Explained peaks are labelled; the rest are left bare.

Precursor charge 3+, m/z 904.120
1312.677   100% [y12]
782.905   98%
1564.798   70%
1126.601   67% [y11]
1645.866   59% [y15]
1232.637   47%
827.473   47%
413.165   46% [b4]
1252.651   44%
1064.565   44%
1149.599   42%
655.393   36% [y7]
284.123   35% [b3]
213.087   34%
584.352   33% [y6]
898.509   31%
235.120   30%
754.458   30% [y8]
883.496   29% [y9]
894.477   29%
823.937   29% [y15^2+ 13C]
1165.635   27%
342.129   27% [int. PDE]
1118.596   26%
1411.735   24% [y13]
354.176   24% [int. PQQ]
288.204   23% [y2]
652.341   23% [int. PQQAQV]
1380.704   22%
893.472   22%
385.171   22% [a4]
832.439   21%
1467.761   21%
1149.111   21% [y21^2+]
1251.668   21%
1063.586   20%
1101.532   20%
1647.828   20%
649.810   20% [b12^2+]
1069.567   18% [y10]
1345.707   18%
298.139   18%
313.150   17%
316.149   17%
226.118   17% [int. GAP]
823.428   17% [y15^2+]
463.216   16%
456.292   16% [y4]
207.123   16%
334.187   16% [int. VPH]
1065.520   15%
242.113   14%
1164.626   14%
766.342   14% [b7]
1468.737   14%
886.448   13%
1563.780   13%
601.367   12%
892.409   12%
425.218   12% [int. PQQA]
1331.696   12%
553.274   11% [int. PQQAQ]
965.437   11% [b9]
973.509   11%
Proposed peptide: APDEPQQAQVPHVWGWEVAGAPALR with an M+1 precursor
Certainty: 0.85
Elemental formula: C123H181N35O35
Intensity explained: 44%
Cleavages seen: 15 of 24
Protein match: Mitotic interactor and substrate of PLK1 (MISP, Q8IVT2)
Position in protein: 513-537
Species: Homo sapiens
Neutral mass: 2709.338 Da (M+1 peak)
Residues whose order the peaks leave open: A1-D3, P5-Q7, A8-Q9, P11-H12, G20-A21, P22-A23, L24-R25

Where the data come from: The sample is from Homo sapiens. Conditions of this sample: strain: OVISE; material: cultured cells; genotype: ARID1A mutant with tet-inducible wild-type ARID1A; treatment: doxycycline (ARID1A induction); dose: 1 µg/ml; time: 96 h; medium: RPMI 1640 with 10% fetal calf serum. The sample was digested using trypsin. For these spectra the fragmentation method was HCD.